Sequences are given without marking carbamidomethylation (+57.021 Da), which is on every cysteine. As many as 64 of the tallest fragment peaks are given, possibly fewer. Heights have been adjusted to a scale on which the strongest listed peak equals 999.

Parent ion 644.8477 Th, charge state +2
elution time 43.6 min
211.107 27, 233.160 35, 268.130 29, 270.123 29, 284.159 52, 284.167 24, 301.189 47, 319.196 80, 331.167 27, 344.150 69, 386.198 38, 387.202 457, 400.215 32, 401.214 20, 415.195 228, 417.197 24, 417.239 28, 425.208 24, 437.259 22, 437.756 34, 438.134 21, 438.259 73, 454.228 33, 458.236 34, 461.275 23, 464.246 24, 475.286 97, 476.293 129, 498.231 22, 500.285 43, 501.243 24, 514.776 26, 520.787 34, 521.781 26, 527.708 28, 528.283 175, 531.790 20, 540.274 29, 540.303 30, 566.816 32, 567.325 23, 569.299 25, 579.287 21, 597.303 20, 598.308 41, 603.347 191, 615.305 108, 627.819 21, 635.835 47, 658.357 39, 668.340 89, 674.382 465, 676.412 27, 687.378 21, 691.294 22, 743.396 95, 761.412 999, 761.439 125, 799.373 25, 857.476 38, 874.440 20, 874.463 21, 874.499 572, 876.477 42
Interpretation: [-17.0265]-QVGFLSAQGVTAK (confident)
Formula: C58H93N15O18
Precursor mass error: -1.1 ppm
Share of listed intensity explained: 72%
Bonds covered: 8 of 12
Source protein: DUF4139 domain-containing protein (CCNA_01090, A0A0H3C8L8)
Residues: 279-291
Taxon: Caulobacter vibrioides
Neutral mass: 1287.681 Da
Peak identities:
319.196 → y3
475.286 → y5
603.347 → y6
674.382 → y7
761.412 → y8
874.499 → y9
437.756 → y9^2+
211.107 → b2
268.130 → b3
415.195 → b4
528.283 → b5
615.305 → b6
301.189 → y3-H2O
743.396 → y8-H2O
857.476 → y9-NH3
597.303 → b6-H2O
668.340 → b7-H2O
387.202 → a4
500.285 → a5
635.835 → precursor-H2O^2+
400.215 → LSAQ internal

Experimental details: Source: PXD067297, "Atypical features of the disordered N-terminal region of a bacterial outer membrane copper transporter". The material is from Caulobacter vibrioides NA1000. Peptides were generated by digestion with trypsin. Which instrument? timsTOF Pro.